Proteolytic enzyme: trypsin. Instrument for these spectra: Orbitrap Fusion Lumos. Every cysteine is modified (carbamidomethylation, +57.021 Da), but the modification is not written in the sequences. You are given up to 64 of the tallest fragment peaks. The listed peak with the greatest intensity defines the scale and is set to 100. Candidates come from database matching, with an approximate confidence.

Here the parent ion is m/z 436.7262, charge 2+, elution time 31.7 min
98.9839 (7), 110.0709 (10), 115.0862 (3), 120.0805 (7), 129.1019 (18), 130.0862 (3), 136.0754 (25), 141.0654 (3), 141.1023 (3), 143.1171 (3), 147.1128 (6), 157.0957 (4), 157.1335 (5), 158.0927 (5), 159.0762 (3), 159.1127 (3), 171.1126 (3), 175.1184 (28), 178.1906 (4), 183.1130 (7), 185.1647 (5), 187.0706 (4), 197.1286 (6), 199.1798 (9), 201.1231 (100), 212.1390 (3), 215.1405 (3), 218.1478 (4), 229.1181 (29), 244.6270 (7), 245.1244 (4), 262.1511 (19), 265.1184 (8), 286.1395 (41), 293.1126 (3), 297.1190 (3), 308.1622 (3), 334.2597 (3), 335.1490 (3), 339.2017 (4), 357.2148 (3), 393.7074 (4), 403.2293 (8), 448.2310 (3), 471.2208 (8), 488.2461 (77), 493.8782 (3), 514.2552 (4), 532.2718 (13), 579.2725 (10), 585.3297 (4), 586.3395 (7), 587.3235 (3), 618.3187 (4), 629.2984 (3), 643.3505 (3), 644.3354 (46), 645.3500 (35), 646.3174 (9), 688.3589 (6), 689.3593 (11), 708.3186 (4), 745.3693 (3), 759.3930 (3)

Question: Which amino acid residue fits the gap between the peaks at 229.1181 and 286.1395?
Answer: A residue mass of 57.0215, that of glycine (G), matches the observed gap of 57.0214.

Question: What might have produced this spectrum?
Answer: DLGVPESR
Chance of being right: 0.99
Runners-up: none

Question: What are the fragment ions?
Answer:
| m/z | ion |
|---|---|
| 129.1019 | internal-GV-CO |
| 143.1171 | internal-LG-CO |
| 157.0957 | internal-GV |
| 158.0927 | y1-NH3 |
| 171.1126 | internal-LG |
| 175.1184 | y1 |
| 197.1286 | internal-VP |
| 201.1231 | a2 |
| 229.1181 | b2 |
| 244.6270 | y4^2 |
| 245.1244 | y2-NH3 |
| 262.1511 | y2 |
| 286.1395 | b3 |
| 471.2208 | y4-NH3 |
| 488.2461 | y4 |
| 644.3354 | y6 |

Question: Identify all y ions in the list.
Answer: y1, y2, y4 and y6.

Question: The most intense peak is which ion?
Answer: m/z 201.1231 is due to a2, that is, the first 2 residues (DL), charge 1+, minus CO.